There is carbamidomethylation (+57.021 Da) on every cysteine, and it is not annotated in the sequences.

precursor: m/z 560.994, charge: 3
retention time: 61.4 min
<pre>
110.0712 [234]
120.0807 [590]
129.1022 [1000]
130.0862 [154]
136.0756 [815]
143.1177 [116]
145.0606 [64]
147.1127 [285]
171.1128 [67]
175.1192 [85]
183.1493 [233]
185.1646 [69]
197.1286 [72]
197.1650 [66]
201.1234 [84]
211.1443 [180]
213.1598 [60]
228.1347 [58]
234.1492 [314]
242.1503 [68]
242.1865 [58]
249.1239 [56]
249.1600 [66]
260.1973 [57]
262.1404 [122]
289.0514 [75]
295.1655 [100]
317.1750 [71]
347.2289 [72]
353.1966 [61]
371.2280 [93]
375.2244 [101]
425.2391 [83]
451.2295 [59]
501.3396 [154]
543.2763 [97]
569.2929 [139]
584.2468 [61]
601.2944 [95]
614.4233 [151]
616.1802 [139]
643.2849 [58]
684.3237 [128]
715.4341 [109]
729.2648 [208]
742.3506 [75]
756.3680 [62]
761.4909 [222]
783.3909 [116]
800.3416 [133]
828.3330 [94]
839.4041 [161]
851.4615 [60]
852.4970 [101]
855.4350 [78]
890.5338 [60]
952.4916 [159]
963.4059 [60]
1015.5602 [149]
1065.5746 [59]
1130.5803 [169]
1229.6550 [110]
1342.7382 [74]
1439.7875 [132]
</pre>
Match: KLPLVDYHNLILDK
Confidence: very strong
Modified residues: none; Molecular formula: C79H129N19O21; Intensity explained: 41%; Neutral mass: 1679.960 Da
Annotation: 110.0712 immonium H | 129.1022 y1-H2O | 130.0862 y1-NH3 | 136.0756 immonium Y | 147.1127 y1 | 242.1865 b2 | 262.1404 y2 | 375.2244 y3 | 425.2391 internal-PLVD | 715.4341 y6 | 852.4970 y7 | 1015.5602 y8 | 1130.5803 y9 | 1229.6550 y10 | 1342.7382 y11 | 1439.7875 y12

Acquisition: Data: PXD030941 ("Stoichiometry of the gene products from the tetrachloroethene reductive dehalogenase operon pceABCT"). The protease used was trypsin. Instrument for these spectra: Orbitrap Exploris 480.